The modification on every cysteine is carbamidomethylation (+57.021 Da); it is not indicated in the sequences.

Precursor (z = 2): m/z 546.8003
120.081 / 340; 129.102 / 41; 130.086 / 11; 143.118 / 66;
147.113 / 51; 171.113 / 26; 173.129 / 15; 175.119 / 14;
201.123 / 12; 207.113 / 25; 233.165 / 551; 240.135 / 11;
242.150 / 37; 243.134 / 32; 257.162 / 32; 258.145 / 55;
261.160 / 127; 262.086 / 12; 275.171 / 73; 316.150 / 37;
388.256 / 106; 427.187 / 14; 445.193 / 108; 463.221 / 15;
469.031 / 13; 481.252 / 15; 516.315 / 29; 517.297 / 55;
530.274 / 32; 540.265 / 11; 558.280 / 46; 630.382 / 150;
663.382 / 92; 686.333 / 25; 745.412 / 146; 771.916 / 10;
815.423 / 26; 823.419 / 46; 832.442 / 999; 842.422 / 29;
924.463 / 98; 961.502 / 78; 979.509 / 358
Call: LFSDLELQK (99%)
Mods: none | Molecular formula: C50H81N11O16 | Theoretical neutral mass: 1091.5863 Da | Mass error: -0.2 ppm | Bond coverage: 8 of 8 | Protein: GATOR complex protein NPRL2-like (LOC113504071, A0A7E5WMI3) | Protein positions: 323-331 | Organism: Trichoplusia ni | Precursor neutral mass: 1091.586 Da | Order taken from the database: none
Matched peaks: {"y7": 832.442, "a2": 233.165, "y8": 979.509, "immonium F": 120.081, "y5": 630.382, "y6": 745.412, "b2": 261.160, "SDLE internal": 445.193, "y3": 388.256, "y8-H2O": 961.502, "y2": 275.171, "y2-NH3": 258.145, "y4": 517.297, "y1": 147.113, "y1-H2O": 129.102, "LQ internal": 242.150, "SDL internal": 316.150, "LE internal": 243.134, "y2-H2O": 257.162, "y7-NH3": 815.423, "y8-H2O²⁺": 481.252, "b4": 463.221, "y1-NH3": 130.086}

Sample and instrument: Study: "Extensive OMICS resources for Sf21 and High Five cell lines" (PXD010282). Organisms in this study: Spodoptera frugiperda and Trichoplusia ni. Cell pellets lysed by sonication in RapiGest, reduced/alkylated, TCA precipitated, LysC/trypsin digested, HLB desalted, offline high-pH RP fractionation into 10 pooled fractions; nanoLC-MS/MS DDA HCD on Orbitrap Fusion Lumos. Sample conditions: strain: High Five; material: cells; extract: tryptic peptides, high pH reversed-phase prefractionated; method: MaxQuant Andromeda peak list, HCD FTMS. Proteins were subjected to digestion with trypsin. These are deconvoluted peaks, so an ion of higher charge, the precursor included, can appear at its 1+ m/z.